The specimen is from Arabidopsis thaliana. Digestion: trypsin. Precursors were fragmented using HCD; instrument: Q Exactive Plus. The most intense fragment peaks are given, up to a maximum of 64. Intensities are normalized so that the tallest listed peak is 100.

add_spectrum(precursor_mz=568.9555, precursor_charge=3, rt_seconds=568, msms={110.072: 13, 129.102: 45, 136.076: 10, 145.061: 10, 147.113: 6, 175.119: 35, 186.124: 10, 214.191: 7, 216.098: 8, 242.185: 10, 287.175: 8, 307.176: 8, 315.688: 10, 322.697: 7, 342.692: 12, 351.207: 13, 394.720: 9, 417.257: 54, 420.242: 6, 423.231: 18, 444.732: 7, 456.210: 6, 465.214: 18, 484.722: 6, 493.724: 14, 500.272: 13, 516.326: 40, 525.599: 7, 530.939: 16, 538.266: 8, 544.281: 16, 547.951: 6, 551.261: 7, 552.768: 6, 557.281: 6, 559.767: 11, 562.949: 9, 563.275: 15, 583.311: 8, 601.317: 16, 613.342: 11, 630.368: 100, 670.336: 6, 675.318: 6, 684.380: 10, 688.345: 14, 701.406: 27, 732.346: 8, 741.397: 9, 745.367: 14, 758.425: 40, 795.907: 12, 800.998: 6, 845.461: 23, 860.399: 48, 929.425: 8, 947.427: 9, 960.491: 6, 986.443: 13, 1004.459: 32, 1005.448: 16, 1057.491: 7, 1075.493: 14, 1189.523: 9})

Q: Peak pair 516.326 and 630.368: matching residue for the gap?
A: For a gap of 114.042, the match is asparagine (N), with residue mass 114.043.

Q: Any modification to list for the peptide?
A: Yes, it has a diglycine remnant of ubiquitin on K14.

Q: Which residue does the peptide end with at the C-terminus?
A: Residue: arginine (R).

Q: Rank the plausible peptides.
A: KLEETSGDSGANVK(gg)R, 99%

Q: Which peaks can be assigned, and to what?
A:
145.06  internal-SG
175.12  y1
214.19  a2
216.10  internal-SGA
242.19  b2
307.18  y4-17^2
315.69  y4^2
342.69  y5-17^2
351.21  y5^2
417.26  y2
423.23  y7^2
465.21  b9-18^2
493.72  b10-18^2
500.27  b4
516.33  y3
552.77  y10^2
562.95  precursor-18^3
563.28  precursor-17^3
583.31  b5-18
601.32  b5
613.34  y4-17
630.37  y4
670.34  b6-18
684.38  y5-17
688.35  b6
701.41  y5
732.35  y13^2
741.40  y6-17
745.37  b7
758.43  y6
845.46  y7
860.40  b8
929.43  b9-18
947.43  b9
960.49  y8
986.44  b10-18
1004.46  b10
1057.49  b11-18
1075.49  b11
1189.52  b12

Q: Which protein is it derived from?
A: V-type proton ATPase subunit G1 (VHA-G1, O82628), residues 60 to 74 (not unique: other genes encoding it, 1).

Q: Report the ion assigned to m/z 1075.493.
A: m/z 1075.493, ion b11, the first 11 residues (KLEETSGDSGA), charge 1+.